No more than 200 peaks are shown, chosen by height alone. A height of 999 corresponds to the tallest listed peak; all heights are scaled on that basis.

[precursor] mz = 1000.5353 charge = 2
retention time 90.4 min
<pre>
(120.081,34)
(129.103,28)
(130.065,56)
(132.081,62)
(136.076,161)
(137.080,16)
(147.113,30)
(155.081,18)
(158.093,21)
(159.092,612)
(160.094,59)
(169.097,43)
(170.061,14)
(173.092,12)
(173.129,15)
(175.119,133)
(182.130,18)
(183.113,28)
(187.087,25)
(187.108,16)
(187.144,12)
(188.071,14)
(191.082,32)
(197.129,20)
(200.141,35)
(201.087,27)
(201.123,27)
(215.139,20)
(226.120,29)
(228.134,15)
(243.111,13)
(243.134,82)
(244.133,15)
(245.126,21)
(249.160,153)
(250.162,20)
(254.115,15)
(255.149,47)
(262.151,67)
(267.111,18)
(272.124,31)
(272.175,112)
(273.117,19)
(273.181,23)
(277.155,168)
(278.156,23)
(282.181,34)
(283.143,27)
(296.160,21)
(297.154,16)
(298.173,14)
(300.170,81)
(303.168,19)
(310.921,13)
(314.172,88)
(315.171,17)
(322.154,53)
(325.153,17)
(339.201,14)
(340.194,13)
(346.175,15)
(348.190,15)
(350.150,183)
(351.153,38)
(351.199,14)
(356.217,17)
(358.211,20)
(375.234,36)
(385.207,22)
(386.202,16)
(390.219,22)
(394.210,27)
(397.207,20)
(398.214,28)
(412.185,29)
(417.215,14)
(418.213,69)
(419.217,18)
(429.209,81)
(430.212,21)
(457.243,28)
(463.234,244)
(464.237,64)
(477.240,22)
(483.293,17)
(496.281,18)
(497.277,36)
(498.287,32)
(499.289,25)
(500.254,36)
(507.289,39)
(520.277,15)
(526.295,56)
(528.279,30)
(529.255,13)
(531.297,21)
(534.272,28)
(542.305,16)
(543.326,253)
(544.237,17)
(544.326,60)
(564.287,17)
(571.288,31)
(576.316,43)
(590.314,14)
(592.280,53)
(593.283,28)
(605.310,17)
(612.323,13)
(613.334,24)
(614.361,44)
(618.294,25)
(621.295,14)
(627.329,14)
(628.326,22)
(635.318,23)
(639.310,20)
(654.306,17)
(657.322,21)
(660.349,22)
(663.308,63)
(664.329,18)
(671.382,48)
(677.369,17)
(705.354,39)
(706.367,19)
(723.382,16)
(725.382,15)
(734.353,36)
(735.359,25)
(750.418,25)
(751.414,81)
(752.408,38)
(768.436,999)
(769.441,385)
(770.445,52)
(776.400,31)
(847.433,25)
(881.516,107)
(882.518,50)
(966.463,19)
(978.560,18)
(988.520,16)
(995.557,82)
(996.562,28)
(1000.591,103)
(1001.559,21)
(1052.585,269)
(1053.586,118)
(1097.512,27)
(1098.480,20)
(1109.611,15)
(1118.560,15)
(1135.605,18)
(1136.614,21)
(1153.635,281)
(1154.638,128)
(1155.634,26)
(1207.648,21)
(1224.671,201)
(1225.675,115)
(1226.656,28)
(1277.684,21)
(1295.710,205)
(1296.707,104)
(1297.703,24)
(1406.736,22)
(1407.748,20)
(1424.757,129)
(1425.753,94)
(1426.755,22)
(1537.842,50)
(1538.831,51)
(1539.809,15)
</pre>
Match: IYWLEAATGNIPGAPALSR (99%)
Modifications: none
Formula: C92H142N24O26
Mass error: +1.7 ppm
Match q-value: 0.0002
Protein match: Actin cortical patch protein Sur7 (KXV57_003255, A0A229Y7E0)
Location: 40-58
Explained peaks:
136.08	imm(Y)
137.08	imm(Y) isotope
155.08	int. PG
158.09	y1-NH3
159.09	imm(W)
160.09	imm(W) isotope
169.10	int. AP
173.09	int. AT
173.13	int. LS-CO
175.12	y1
183.11	int. LS-H2O
200.14	int. NI-CO
201.09	int. EA
201.12	int. LS
215.14	int. LE-CO
226.12	int. PGA
228.13	int. NI
243.13	int. LE
245.13	y2-NH3
249.16	a2
250.16	a2 isotope
254.12	int. EAA-H2O
262.15	y2
272.12	int. EAA
272.18	int. WL-CO
273.18	int. WL-CO isotope
277.16	b2
278.16	b2 isotope
282.18	int. PAL
296.16	int. LEA-H2O
297.15	int. GAPA
300.17	int. WL
314.17	int. LEA
322.15	int. YW-CO
339.20	int. IPGA
350.15	int. YW
351.15	int. YW isotope
358.21	y3-NH3
375.23	y3
385.21	int. LEAA
386.20	int. TGNI
394.21	int. PGAPA
463.23	b3
464.24	b3 isotope
498.29	y10²⁺
500.25	int. WLEA
507.29	int. PGAPAL
526.30	y5-NH3
543.33	y5
544.33	y5 isotope
576.32	b4
592.28	int. YWLE
593.28	int. YWLE isotope
614.36	y6
671.38	y7
677.37	a5
705.35	b5
750.42	y8-H2O
751.41	y8-NH3
768.44	y8
769.44	y8 isotope
770.45	y8 2nd isotope
776.40	b6
847.43	b7
881.52	y9
882.52	y9 isotope
995.56	y10
996.56	y10 isotope
1052.59	y11
1053.59	y11 isotope
1135.61	y12-H2O
1136.61	y12-NH3
1153.64	y12
1154.64	y12 isotope
1155.63	y12 2nd isotope
1207.65	y13-NH3
1224.67	y13
1225.68	y13 isotope
1277.68	y14-H2O
1295.71	y14
1296.71	y14 isotope
1297.70	y14 2nd isotope
1406.74	y15-H2O
1407.75	y15-H2O isotope
1424.76	y15
1425.75	y15 isotope
1426.76	y15 2nd isotope
1537.84	y16

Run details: The sample was obtained from Aspergillus fumigatus CEA10. Sample details: strain: CEA10; extract: SDS buffer extract. Peptides were generated by digestion with trypsin. What were the spectra measured on? Q Exactive HF.